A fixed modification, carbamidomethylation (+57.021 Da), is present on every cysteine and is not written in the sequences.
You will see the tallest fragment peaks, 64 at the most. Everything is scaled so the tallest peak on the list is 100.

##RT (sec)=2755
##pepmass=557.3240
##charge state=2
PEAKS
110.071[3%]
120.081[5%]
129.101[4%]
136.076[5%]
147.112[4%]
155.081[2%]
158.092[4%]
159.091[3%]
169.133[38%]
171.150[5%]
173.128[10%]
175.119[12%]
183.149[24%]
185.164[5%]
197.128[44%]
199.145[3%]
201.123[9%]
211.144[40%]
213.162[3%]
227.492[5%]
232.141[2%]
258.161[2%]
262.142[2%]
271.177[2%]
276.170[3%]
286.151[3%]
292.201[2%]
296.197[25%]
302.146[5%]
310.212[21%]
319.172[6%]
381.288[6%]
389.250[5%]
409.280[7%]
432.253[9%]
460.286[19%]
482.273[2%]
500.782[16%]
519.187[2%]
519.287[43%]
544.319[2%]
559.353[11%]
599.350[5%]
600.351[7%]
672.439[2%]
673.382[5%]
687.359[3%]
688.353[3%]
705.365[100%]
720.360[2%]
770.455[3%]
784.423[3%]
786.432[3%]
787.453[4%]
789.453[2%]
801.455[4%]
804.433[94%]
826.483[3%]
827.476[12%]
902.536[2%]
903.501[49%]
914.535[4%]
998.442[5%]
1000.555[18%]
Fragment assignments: y6 (705.365); y7 (804.433); y8 (903.501); PV internal (197.128); y5 (519.287); b2 (211.144); PV-CO internal (169.133); PVV internal (296.197); a2 (183.149); b3 (310.212); y9 (1000.555); y9++ (500.782); y1 (175.119); SI-CO internal (173.128); y4 (432.253); SI internal (201.123); b4 (409.280); y3 (319.172); a4 (381.288); y3-NH3 (302.146); VV-CO internal (171.150); y1-NH3 (158.092); immonium W (159.091); y7-H2O (786.432); y6-H2O (687.359); VV internal (199.145); b3-H2O (292.201); y2 (232.141); PVVW internal (482.273)
Interpretation: LPVVWSISGR
Confidence in the match: 99%
Theoretical neutral mass: 1112.6342 Da
Precursor error: -0.7 ppm
Share of listed intensity explained: 80%
Cleavages seen: 9 of 9
Organism: Bos taurus
Stretches of unproven order: none

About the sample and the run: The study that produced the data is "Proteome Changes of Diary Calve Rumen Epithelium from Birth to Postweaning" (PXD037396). Source species: Bos taurus. The sample: strain: Holstein; material: rumen epithelium. Digested with trypsin. Peptides were fragmented with HCD and the spectra were recorded on Q Exactive HF.